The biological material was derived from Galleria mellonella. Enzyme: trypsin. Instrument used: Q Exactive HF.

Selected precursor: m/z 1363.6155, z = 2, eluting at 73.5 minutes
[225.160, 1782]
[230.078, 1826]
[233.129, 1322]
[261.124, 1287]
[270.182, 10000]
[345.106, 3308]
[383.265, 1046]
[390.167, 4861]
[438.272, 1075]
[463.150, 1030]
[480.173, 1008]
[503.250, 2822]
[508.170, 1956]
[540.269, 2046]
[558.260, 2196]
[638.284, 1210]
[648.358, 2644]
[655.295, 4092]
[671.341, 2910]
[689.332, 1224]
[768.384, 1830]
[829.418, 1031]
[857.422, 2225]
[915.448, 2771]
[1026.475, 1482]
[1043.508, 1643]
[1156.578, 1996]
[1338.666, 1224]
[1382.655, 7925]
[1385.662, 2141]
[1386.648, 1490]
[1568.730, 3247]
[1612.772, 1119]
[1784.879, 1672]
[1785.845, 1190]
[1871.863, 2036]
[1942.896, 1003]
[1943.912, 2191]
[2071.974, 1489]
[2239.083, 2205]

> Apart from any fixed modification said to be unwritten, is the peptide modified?
No modifications to list.

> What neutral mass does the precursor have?
The expression (m/z − 1.00728) × 2 evaluates to 2725.216 Da.

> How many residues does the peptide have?
23 residues long.

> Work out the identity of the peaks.
  230.078 b2
  345.106 b3
  480.173 a4
  508.170 b4
  540.269 y4
  655.295 y5
  768.384 y6
  915.448 y7
  1026.475 y8-17
  1043.508 y8
  1156.578 y9
  1385.662 y11
  1612.772 y13
  1871.863 y16
  1942.896 y17
  1943.912 y17 M+1

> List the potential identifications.
NDDYYLASGDNINDIQFIDTYEK, 0.99

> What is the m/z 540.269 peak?
At m/z 540.269: y4, corresponding to the last 4 residues (TYEK), charge 1+.